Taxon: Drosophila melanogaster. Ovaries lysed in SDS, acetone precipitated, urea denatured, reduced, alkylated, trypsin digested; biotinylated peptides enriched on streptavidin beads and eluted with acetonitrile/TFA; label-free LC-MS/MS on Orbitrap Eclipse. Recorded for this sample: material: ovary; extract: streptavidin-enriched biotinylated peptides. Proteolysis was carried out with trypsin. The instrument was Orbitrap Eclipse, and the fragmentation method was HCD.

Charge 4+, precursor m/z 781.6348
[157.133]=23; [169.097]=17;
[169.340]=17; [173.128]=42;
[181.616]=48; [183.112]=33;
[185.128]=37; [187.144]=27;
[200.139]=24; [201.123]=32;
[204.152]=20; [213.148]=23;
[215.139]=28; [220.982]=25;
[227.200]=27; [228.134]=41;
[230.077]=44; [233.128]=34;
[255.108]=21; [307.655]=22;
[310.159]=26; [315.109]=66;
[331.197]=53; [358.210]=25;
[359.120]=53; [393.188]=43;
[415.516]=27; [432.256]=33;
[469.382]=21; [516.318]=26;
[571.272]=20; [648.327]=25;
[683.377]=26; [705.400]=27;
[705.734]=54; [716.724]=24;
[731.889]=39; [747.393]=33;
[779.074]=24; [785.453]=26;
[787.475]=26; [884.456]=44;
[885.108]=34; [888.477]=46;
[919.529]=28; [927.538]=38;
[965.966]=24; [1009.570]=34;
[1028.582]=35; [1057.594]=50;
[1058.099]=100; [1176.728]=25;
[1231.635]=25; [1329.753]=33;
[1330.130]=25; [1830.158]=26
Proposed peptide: (cam)-DGEIVFGVAHIYASFNDTFVHVTDLSGR
Confidence: speculative
Assigned peaks:
b2 230.077
b3 359.120
y4 432.256
b5 571.272
y6 648.327
y7 747.393
y8 884.456
y11 1231.635